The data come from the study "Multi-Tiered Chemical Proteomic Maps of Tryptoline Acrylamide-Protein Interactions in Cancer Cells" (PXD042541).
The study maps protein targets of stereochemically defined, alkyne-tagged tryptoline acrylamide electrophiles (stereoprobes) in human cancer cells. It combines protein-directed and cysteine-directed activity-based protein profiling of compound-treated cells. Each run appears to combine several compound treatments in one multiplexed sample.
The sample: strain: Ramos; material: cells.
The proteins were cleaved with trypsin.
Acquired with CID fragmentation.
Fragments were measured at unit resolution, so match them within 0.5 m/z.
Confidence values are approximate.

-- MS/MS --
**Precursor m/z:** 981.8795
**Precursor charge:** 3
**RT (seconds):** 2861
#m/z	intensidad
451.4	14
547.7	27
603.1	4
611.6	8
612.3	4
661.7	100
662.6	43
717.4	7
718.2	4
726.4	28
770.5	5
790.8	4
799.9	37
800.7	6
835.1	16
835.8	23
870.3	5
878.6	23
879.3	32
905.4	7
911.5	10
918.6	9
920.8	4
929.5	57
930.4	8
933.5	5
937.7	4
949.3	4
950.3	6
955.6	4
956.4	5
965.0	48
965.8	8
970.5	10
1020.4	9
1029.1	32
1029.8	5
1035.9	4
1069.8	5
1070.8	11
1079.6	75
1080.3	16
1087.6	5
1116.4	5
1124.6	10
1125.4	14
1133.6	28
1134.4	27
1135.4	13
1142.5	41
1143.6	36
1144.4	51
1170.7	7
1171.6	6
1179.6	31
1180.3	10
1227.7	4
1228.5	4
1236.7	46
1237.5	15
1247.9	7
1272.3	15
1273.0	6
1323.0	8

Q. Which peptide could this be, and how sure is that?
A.
#1 VNSTANAETQATSAFQTQK(tmtpro)PLK(tmtpro), 99%

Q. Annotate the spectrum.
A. {"1079.6": "y14(2+)", "929.5": "y11(2+)", "965.0": "y12(2+)", "1142.5": "b19(2+)", "1029.1": "y13(2+)", "1179.6": "y16(2+)", "547.7": "y4(2+)", "878.6": "y10(2+)", "835.1": "y9(2+)", "451.4": "y1", "611.6": "y5(2+)", "1323.0": "y6", "1087.6": "b11", "870.3": "b9-H2O"}

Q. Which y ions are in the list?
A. y1, y4, y5, y6, y9, y10, y11, y12, y13, y14 and y16.

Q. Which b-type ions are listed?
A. b11 and b19.